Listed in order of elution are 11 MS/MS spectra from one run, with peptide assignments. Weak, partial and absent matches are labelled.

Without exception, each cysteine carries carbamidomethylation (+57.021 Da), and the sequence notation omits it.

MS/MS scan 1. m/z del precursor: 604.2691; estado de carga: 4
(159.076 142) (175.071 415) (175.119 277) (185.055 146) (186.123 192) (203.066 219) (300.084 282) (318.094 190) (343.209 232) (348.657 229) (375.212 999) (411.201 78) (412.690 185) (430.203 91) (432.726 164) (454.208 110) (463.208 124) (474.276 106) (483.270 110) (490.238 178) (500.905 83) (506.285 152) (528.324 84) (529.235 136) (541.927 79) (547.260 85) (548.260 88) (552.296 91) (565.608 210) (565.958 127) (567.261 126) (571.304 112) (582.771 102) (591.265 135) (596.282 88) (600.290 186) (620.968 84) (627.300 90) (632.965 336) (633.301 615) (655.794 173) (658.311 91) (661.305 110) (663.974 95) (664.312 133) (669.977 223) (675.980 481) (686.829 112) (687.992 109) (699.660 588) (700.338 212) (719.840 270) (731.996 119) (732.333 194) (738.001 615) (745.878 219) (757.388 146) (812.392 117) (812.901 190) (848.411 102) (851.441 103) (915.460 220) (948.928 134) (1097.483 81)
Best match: DSDAESDAGKKESDDDSRPPHR
ID confidence: 99%
Precursor mass error: +3.9 ppm
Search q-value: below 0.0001
Organism: Mus musculus
Peak identities: 375.212 (y6++), 633.301 (y17+++ 13C), 738.001 (y20+++), 699.660 (y19+++), 675.980 (y18+++), 175.071 (a2), 632.965 (y17+++), 300.084 (b3-H2O), 175.119 (y1), 719.840 (y12++), 203.066 (b2), 565.608 (y15+++), 186.123 (int. GK), 812.901 (y14++ 13C), 318.094 (b3), 490.238 (y8++), 655.794 (y11++), 432.726 (y7++), 506.285 (y4), 185.055 (b2-H2O), 591.265 (y10++), 948.928 (y17++), 812.392 (y14++), 1097.483 (y20-H2O++), 541.927 (y14+++)

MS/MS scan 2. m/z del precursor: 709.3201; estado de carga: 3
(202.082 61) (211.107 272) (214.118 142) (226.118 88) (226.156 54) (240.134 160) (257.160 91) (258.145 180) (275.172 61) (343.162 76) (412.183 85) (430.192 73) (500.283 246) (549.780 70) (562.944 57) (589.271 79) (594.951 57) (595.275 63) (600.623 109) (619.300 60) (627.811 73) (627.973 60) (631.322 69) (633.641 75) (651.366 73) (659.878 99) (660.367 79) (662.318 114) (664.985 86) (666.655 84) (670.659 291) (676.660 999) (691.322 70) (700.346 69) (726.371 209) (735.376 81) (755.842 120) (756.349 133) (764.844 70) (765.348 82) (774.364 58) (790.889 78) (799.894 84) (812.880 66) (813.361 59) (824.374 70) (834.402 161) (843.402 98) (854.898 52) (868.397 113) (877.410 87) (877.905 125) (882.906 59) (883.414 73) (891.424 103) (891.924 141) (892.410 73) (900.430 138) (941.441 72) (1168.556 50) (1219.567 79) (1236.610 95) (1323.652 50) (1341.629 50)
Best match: (ac)-SVNSEKSSS(ph)SERPEPQQK
ID confidence: 50%
Also possible: (ac)-SVNSEKSS(ph)SSERPEPQQK 40%; (ac)-SVNSEKSSSS(ph)ERPEPQQK 5%
The peaks do not settle the modification site.
Organism: Mus musculus
Peak identities, assuming the first: 676.660 (prec-H3PO4+++), 211.107 (b2-H2O), 500.283 (y4), 726.371 (y6), 258.145 (y2-NH3), 214.118 (int. VN), 900.430 (y16-H3PO4++), 756.349 (b7-H2O), 877.905 (b16-H3PO4++ 13C), 843.402 (y15-H3PO4++), 257.160 (y2-H2O), 226.118 (int. PQ), 877.410 (b16-H3PO4++), 412.183 (b4-H2O), 799.894 (y14-H3PO4++), 765.348 (b14-H3PO4++ 13C), 735.376 (y13-H3PO4++), 343.162 (b3), 627.811 (y11-H3PO4++), 892.410 (y15++), 430.192 (b4), 941.441 (b17-H3PO4++), 549.780 (y9++), 764.844 (b14-H3PO4++), 275.172 (y2), 202.082 (int. NS), 774.364 (b7), 1341.629 (y12-H3PO4)

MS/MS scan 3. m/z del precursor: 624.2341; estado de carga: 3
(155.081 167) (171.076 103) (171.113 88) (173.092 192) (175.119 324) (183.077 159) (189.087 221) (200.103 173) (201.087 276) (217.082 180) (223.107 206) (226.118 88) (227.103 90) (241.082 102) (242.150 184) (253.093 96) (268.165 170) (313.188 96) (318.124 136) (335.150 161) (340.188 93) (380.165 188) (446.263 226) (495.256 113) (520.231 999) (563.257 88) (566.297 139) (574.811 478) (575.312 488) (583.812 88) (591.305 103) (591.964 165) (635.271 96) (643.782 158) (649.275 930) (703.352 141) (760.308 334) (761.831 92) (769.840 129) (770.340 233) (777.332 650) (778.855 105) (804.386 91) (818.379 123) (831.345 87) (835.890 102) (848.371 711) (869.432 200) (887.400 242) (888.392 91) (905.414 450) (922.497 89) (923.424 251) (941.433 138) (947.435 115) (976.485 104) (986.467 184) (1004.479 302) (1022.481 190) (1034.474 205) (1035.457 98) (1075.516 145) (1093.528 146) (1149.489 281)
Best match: SENSSTQS(ph)S(ph)PEMPTTK
ID confidence: 25%
Also possible: SENSS(ph)TQSS(ph)PEMPTTK 5%; SENSST(ph)QSS(ph)PEMPTTK 5%; SENS(ph)STQSS(ph)PEMPTTK 5%
The peaks do not settle the modification site.
Peak identities, assuming the first: 446.263 (y4), 189.087 (a2), 217.082 (b2)

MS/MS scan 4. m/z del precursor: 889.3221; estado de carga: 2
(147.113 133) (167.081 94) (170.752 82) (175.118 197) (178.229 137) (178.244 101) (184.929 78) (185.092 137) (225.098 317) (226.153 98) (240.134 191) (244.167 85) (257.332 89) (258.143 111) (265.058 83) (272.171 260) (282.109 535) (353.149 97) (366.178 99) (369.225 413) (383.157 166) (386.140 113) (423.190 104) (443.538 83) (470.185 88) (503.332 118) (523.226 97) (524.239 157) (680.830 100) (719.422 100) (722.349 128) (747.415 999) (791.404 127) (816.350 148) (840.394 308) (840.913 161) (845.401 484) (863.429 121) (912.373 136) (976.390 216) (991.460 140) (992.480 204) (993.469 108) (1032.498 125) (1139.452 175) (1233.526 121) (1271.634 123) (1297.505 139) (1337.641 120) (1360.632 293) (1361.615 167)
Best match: S(ph)PDTSAYCYETM(ox)EK
ID confidence: 95%
Precursor mass error: +2.1 ppm
Organism: Mus musculus
Peak identities: 282.109 (b3-H3PO4), 1139.452 (y8), 383.157 (b4-H3PO4), 524.239 (y4), 816.350 (y6), 1297.505 (y10), 912.373 (y7-CH4SO), 147.113 (y1), 258.143 (y2-H2O), 423.190 (y3), 167.081 (b2-H3PO4), 470.185 (b5-H3PO4), 265.058 (b2)

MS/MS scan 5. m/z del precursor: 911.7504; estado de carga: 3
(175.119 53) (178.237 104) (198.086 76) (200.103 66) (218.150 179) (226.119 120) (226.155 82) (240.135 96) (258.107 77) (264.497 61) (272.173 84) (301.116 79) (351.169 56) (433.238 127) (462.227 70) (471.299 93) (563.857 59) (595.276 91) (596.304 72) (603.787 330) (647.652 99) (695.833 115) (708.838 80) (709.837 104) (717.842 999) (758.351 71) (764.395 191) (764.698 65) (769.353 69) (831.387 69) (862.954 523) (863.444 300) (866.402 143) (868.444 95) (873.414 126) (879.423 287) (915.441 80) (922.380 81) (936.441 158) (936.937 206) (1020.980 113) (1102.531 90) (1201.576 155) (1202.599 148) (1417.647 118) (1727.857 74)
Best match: TGEGHRREPADLDPEAAS(ph)PAYSQAK
ID confidence: 90%
Precursor mass error: +3.7 ppm
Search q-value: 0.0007
Organism: Mus musculus
Peak identities: 717.842 (b13++), 603.787 (b11++), 936.937 (b18-H3PO4++ 13C), 764.395 (y7), 218.150 (y2), 936.441 (b18-H3PO4++), 1201.576 (y12-H3PO4), 866.402 (b16++), 433.238 (y4), 1417.647 (b13-NH3), 595.276 (b11-NH3++), 708.838 (b13-H2O++), 596.304 (y5), 462.227 (b8++), 200.103 (int. QA)

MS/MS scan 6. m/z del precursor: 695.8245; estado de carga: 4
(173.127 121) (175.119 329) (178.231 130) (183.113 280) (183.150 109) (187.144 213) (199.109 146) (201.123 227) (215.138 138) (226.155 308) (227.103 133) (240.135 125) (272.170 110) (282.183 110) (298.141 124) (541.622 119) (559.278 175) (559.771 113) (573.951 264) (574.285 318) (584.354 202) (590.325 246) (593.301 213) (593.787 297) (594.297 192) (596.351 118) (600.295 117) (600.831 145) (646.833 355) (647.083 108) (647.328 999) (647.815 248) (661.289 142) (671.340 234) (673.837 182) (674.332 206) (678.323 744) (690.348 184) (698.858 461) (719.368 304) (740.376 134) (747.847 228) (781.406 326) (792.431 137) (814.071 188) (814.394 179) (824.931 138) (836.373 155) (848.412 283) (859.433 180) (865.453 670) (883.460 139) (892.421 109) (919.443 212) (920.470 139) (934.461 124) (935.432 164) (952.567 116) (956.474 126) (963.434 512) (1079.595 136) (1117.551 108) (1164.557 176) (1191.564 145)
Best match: KQAEDTISNASSQLSS(ph)PPTSPQSSPR
ID confidence: 30%
Also possible: KQAEDTISNAS(ph)SQLSSPPTSPQSSPR 15%; KQAEDTISNASSQLS(ph)SPPTSPQSSPR 15%; KQAEDTISNASS(ph)QLSSPPTSPQSSPR 10%
The peaks do not settle the modification site.
Peak identities, assuming the first: 175.119 (y1), 574.285 (y5), 848.412 (y17-H3PO4++), 671.340 (y6), 859.433 (y8), 740.376 (y7-H2O), 956.474 (y9), 240.135 (b2-NH3), 272.170 (y2)

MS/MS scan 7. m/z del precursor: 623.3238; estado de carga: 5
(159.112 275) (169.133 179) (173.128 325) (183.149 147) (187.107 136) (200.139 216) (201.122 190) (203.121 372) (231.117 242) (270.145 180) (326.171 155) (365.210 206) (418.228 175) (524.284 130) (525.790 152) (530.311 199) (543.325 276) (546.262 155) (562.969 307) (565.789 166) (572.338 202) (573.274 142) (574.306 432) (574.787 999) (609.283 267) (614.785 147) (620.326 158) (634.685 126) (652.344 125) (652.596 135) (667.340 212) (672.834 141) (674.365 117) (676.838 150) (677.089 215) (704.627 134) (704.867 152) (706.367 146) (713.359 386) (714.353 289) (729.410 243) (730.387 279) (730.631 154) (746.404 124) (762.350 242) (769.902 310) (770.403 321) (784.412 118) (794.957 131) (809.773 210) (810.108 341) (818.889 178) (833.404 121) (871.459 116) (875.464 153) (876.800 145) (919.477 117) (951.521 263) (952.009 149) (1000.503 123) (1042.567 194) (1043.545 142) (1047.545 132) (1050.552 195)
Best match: VTSVSNPTIKPHSVPSHT(ph)LPSHPLTPSSK
ID confidence: 30%
Also possible: VTSVSNPTIKPHSVPS(ph)HTLPSHPLTPSSK 30%
The peaks do not settle the modification site.
Peak identities, assuming the first: 173.128 (a2), 729.410 (y7), 667.340 (b7-H2O), 365.210 (y7++), 1050.552 (y10), 201.122 (b2), 270.145 (b3-H2O), 418.228 (y4), 525.790 (y10++), 672.834 (y12++), 833.404 (y15++), 784.412 (y15-H3PO4++)

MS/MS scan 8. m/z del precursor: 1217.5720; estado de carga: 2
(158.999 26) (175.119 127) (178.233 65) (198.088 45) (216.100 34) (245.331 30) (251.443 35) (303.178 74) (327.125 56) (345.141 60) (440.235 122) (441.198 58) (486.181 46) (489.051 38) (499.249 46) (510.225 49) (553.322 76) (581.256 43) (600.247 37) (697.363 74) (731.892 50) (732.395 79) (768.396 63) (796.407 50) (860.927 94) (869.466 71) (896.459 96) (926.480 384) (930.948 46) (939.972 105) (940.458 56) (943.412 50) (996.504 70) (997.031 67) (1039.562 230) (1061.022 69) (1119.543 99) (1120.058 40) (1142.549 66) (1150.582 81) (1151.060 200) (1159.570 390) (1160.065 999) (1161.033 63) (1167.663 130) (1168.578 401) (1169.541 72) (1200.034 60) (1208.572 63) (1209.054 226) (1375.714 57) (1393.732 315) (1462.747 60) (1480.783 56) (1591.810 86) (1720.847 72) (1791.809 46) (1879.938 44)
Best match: QSELSAEES(ph)PEKLGTSQLHQR
ID confidence: 99%
Precursor mass error: +5.0 ppm
Organism: Mus musculus
Peak identities: 1168.578 (prec-H3PO4++), 926.480 (y8), 1039.562 (y9), 1209.054 (prec-NH3++), 1167.663 (y10), 175.119 (y1), 440.235 (y3), 939.972 (y17-H3PO4++), 896.459 (y16-H3PO4++), 860.927 (y15-H3PO4++), 1591.810 (y14-H3PO4), 732.395 (y13-H3PO4++ 13C), 553.322 (y4), 303.178 (y2), 1720.847 (y15-H3PO4), 869.466 (y7), 996.504 (y18-H3PO4++), 1061.022 (y19-H3PO4++), 1208.572 (prec-H2O++), 345.141 (b3), 441.198 (b4-NH3), 327.125 (b3-H2O), 943.412 (b9-H3PO4), 731.892 (y13-H3PO4++), 796.407 (y14-H3PO4++), 198.088 (b2-H2O), 216.100 (b2)

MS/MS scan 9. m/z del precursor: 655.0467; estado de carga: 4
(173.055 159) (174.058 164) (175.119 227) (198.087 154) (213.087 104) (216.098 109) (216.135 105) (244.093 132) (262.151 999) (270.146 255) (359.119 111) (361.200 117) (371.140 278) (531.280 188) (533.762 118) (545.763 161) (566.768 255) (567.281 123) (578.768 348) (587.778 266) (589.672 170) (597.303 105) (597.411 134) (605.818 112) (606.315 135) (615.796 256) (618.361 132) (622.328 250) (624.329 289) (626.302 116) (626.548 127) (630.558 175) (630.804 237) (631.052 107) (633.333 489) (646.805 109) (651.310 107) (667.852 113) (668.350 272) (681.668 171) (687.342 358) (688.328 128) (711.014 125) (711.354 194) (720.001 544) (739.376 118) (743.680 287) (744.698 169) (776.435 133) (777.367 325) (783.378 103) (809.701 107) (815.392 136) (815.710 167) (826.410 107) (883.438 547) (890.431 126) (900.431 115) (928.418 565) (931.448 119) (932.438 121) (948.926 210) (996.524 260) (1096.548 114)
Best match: (ac)-MNTAPSRPS(ph)PTRRDPYSFGDSR
ID confidence: 55%
Also possible: (ac)-MNTAPS(ph)RPSPTRRDPYSFGDSR 15%; (ac)-MNT(ph)APSRPSPTRRDPYSFGDSR 15%
The peaks do not settle the modification site.
Organism: Mus musculus
Peak identities, assuming the first: 262.151 (y2), 928.418 (y8), 720.001 (y18+++), 743.680 (y19+++), 371.140 (b3-H2O), 270.146 (int. TAP), 630.804 (prec-H3PO4++++ 13C), 175.119 (y1), 630.558 (prec-H3PO4++++), 174.058 (b1), 631.052 (prec-H3PO4++++ 13C2)

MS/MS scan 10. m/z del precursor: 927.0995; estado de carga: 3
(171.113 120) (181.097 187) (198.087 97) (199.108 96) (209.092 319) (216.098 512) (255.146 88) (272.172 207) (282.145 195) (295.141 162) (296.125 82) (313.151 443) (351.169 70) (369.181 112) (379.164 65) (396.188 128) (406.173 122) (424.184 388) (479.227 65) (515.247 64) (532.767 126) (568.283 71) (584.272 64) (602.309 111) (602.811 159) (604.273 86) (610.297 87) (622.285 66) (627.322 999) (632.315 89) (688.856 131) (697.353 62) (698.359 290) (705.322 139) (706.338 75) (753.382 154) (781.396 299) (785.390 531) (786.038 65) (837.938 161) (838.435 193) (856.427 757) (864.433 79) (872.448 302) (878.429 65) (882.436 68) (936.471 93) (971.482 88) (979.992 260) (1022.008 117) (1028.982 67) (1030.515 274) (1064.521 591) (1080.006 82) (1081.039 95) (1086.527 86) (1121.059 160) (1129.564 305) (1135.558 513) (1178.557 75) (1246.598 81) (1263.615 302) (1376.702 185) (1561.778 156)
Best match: (pyro)-QPSQPTTSQS(ph)LGQLQAHAASAPGSNPR
ID confidence: 95%
Precursor mass error: +1.6 ppm
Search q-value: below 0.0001
Peak identities: 627.322 (y6), 856.427 (y9), 1064.521 (y11), 785.390 (y8), 1135.558 (y12), 216.098 (int. SQ), 313.151 (int. PSQ), 424.184 (b4), 209.092 (b2), 1129.564 (y23-H3PO4++), 1263.615 (y13), 872.448 (y18-H3PO4++), 781.396 (y16++), 698.359 (y7), 1030.515 (y21-H3PO4++), 979.992 (y20-H3PO4++), 272.172 (y2), 838.435 (y17++ 13C), 181.097 (a2), 1376.702 (y14), 295.141 (int. PSQ-H2O), 837.938 (y17++), 1561.778 (y16), 705.322 (b7-H2O), 688.856 (y14++), 396.188 (a4), 532.767 (y11++), 406.173 (b4-H2O), 171.113 (int. LG), 198.087 (int. SQ-H2O), 199.108 (int. PT), 1081.039 (y22-H3PO4++), 936.471 (y19-H3PO4++), 632.315 (y13++), 255.146 (y2-NH3), 610.297 (y6-NH3), 604.273 (b6-H2O), 296.125 (b3), 1246.598 (y13-NH3), 1178.557 (y23++), 568.283 (y12++), 1028.982 (y20++), 622.285 (b6), 515.247 (int. PTTSQ)

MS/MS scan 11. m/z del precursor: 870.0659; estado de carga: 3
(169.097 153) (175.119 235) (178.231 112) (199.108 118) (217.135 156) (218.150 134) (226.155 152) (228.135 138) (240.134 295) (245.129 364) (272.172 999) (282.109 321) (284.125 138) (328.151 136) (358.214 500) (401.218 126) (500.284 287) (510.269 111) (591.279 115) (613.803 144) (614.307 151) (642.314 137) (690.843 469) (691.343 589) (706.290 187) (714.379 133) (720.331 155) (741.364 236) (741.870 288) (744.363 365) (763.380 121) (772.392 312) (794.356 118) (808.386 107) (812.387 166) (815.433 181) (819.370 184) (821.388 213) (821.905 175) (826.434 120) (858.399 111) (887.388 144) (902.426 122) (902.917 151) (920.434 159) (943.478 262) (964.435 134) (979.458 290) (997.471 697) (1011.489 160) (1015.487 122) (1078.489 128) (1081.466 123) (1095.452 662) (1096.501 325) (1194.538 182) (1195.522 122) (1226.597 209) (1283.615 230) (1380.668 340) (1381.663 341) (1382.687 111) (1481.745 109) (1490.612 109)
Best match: S(ph)SSIDGSNVTVTPGPGEQTVDVEPR
ID confidence: 35%
Also possible: SS(ph)SIDGSNVTVTPGPGEQTVDVEPR 25%; SSS(ph)IDGSNVTVTPGPGEQTVDVEPR 25%; SSSIDGS(ph)NVTVTPGPGEQTVDVEPR 10%
The peaks do not settle the modification site.
Organism: Mus musculus
Peak identities, assuming the first: 272.172 (y2), 691.343 (y13++ 13C), 690.843 (y13++), 1381.663 (b15-H3PO4), 1380.668 (y13), 741.870 (y14++ 13C), 500.284 (y4), 943.478 (y8), 741.364 (y14++), 175.119 (y1), 1283.615 (y12), 1226.597 (y11), 815.433 (y7), 1011.489 (y20-NH3++), 614.307 (y11++ 13C), 613.803 (y11++), 284.125 (int. PGE), 642.314 (y12++), 714.379 (y6), 401.218 (y3), 1481.745 (y14)

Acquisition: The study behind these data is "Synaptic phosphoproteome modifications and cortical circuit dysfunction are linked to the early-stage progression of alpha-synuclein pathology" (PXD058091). The sample was obtained from Mus musculus. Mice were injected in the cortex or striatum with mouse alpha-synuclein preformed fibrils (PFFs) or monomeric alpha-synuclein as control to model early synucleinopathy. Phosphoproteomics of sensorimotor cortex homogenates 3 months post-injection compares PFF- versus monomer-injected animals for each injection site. Protease used: trypsin. MS instrument: Orbitrap Fusion Lumos | fragmentation: HCD.